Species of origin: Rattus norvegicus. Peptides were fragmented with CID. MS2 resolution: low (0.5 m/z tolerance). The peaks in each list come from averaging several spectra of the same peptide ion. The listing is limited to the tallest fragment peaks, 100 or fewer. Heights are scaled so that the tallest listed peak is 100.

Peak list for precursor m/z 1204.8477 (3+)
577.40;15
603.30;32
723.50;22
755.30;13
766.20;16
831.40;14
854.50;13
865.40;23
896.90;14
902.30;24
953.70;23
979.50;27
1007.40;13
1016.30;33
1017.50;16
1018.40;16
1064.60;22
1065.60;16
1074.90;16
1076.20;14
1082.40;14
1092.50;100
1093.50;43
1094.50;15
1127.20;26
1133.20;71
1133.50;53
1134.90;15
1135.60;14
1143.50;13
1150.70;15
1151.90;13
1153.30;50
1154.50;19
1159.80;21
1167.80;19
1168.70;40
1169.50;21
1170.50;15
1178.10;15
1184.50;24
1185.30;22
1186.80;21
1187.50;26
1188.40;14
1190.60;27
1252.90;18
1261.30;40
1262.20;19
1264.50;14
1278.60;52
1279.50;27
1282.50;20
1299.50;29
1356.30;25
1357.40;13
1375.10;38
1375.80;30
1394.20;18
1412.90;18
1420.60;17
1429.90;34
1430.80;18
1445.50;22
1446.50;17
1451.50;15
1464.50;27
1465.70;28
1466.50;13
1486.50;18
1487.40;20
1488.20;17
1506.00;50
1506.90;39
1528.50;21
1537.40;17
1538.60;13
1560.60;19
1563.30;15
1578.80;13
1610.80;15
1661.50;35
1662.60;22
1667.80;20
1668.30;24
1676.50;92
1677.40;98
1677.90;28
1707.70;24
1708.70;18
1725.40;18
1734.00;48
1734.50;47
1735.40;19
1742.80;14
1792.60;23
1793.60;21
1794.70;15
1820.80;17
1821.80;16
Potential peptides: {"TDRDDYVNIWWNEIMTDYEHNFNTYDDK": "99%"}
Protein: Meprin A subunit alpha (Mep1a, Q64230)
Residues: 171-198
Taxon: Rattus norvegicus
Order taken from the database: T1-D2, R3-D4, Y25-D26
Peak identities: 1092.50 -> b_9 | 1676.50 -> b_26^2 | 1133.20 -> y_26^3 | 1278.60 -> b_10 | 1506.00 -> y_23^2 | 1153.30 -> y_9 | 1734.00 -> b_27^2 | 1093.50 -> b_9+i | 1261.30 -> y_19^2 | 1661.50 -> y_13 | 1429.90 -> b_22^2 | 1016.30 -> y_8 | 603.30 -> b_5 | 1465.70 -> b_11+i | 1279.50 -> b_10+i | 1464.50 -> b_11 | 979.50 -> b_8 | 1356.30 -> b_21^2 | 1707.70 -> b_13 | 902.30 -> y_7 | 1792.60 -> y_14 | 953.70 -> y_15^2 or b_22^3 | 865.40 -> b_7 | 1662.60 -> y_13+i | 1445.50 -> y_11 | 1793.60 -> y_14+i | 1282.50 -> y_10 | 1167.80 -> y_18^2 | 1560.60 -> y_12 | 1154.50 -> y_9+i | 1486.50 -> b_23^2 | 1708.70 -> b_13+i | 1446.50 -> y_11+i | 1820.80 -> b_14 | 1537.40 -> b_24^2 | 1821.80 -> b_14+i | 766.20 -> b_6 | 577.40 -> y_9^2 | 1563.30 -> y_24^2 | 896.90 -> y_14^2 | 831.40 -> y_13^2 | 1264.50 -> y_10-18 | 854.50 -> b_13^2 | 755.30 -> y_6 | 1578.80 -> b_12